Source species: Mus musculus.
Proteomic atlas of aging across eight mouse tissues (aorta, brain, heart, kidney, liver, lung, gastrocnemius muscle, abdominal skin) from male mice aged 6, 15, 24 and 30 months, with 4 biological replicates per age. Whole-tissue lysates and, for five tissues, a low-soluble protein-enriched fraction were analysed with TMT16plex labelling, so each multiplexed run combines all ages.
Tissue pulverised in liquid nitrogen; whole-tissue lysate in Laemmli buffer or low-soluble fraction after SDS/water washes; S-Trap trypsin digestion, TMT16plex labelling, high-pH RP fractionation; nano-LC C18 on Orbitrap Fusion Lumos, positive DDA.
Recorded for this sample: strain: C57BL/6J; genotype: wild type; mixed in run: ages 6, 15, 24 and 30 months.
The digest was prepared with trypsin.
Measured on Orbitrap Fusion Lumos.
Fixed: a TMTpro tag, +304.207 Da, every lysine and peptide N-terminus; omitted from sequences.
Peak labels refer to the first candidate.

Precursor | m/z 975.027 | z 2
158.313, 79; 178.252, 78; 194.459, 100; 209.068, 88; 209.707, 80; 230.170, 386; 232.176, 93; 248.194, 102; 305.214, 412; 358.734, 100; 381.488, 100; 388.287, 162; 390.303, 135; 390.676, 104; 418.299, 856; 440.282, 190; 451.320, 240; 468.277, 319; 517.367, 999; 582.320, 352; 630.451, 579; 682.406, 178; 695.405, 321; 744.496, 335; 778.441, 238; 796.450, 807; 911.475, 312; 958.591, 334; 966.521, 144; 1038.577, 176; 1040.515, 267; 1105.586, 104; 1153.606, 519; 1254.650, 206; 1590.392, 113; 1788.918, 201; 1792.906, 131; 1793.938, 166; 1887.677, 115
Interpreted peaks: 451.320 y1, 682.406 y4, 911.475 y6, 1040.515 y7, 1153.606 y8, 1254.650 y9, 468.277 b1, 582.320 b2, 695.405 b3, 796.450 b4, 1038.577 b6, 778.441 b4-H2O, 440.282 a1, 966.521 parent-NH3++, 305.214 tag ion
Peptide call: YNLTLENN[+0.9840]SGSK (95%)
Source protein: Titin (Ttn, A2ASS6)
Location: 26965-26976
Taxon: Mus musculus
Precursor neutral mass: 1948.039 Da
Order not fixed by the main ion series: N7-N8, S9-S11